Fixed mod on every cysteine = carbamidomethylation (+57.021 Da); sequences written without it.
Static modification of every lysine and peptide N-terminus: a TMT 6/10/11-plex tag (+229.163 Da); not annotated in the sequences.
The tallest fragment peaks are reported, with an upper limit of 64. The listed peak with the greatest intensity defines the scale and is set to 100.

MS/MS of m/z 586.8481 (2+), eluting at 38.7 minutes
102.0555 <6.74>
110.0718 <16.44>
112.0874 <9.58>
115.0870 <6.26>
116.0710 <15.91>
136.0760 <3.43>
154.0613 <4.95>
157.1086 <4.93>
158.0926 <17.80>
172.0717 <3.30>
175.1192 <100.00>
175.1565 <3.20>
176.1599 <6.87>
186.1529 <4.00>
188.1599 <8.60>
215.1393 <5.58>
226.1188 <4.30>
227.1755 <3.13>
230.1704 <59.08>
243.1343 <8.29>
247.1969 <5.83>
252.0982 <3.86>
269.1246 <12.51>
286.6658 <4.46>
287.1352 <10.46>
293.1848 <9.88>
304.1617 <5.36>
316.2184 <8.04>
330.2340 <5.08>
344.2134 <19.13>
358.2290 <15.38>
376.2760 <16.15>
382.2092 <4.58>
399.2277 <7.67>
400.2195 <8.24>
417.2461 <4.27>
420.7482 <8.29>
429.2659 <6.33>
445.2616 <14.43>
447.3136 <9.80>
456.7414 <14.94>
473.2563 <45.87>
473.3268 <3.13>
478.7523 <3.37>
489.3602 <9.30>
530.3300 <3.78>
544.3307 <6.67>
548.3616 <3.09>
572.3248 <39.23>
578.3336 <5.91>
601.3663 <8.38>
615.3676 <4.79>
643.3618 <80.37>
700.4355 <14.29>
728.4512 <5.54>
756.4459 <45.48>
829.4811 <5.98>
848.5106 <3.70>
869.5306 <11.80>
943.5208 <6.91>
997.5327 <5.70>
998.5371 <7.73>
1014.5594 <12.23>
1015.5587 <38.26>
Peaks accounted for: E immonium at 102.0555, R-NH3 immonium at 112.0874, y(1)-H2O at 157.1086, y(1)-NH3 at 158.0926, y(1) at 175.1192, int LE-CO at 215.1393, int LL at 227.1755, intact tag at 230.1704, int LE at 243.1343, y(2)-NH3 at 287.1352, y(2) at 304.1617, a(1) at 316.2184, b(1) at 344.2134, y(3)-NH3 at 400.2195, y(3) at 417.2461, a(2) at 445.2616, b(2) at 473.2563, y(4) at 530.3300, a(3) at 544.3307, b(3) at 572.3248, precursor-NH3++ at 578.3336, y(5) at 601.3663, a(4) at 615.3676, b(4) at 643.3618, y(6) at 700.4355, a(5) at 728.4512, b(5) at 756.4459, y(7) at 829.4811, b(6) at 869.5306
Peptide call: NEVALLER
Certainty: 99%
Modifications: only the fixed ones | Elemental formula: C48[13C]4H90N13[15N]O16 | Mass error: +4.5 ppm | Explained intensity: 66% | Bond coverage: 7 of 7 | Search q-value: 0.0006 | From protein: Cation-dependent mannose-6-phosphate receptor (M6pr, P24668) | Protein positions: 45-52 | Species: Mus musculus | Stretches of unproven order: none

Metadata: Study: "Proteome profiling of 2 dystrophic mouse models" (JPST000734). Species: Mus musculus. Recorded for this sample: strain: C57BL/6 background; material: tibialis anterior muscle; health: mixed: healthy and Duchenne muscular dystrophy models; time: 16 weeks of age; multiplexed genotypes: wild type, mdx, mdx52 (3 mice each); fraction: IEF fraction 48. Proteins were cut into peptides with trypsin. The instrument in this experiment was Q Exactive; ions were fragmented by HCD.